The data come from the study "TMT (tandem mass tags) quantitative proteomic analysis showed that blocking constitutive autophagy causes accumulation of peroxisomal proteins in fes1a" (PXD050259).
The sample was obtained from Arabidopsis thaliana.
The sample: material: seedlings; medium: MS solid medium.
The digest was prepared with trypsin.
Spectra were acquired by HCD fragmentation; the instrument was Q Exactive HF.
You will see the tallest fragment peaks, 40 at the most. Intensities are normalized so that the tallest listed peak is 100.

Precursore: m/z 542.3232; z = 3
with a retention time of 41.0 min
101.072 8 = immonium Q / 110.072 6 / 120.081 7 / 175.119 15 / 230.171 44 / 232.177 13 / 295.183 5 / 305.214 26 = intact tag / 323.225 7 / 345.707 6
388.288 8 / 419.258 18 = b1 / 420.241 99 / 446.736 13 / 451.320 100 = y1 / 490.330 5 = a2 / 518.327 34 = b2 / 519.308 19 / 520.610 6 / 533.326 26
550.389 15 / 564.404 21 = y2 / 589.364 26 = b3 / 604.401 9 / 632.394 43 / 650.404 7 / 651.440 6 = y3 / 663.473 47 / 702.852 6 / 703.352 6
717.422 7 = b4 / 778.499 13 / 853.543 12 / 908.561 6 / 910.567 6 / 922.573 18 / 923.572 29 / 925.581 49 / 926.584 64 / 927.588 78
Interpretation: (tmtpro)-NVAQADASIK(tmtpro)
Match confidence: almost certain, 99%
Chemical formula: C58[13C]14H123N15[15N]4O22 | Calculated monoisotopic mass: 1623.9441 Da | Precursor error: +2.2 ppm | Matched intensity: 27% | Bond coverage: 7 of 9 | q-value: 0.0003 | Protein: D-3-phosphoglycerate dehydrogenase 2, chloroplastic (PGDH2, O04130) | Taxon: Arabidopsis thaliana | Observed mass: 1623.948 Da | Order not fixed by the main ion series: A5-A7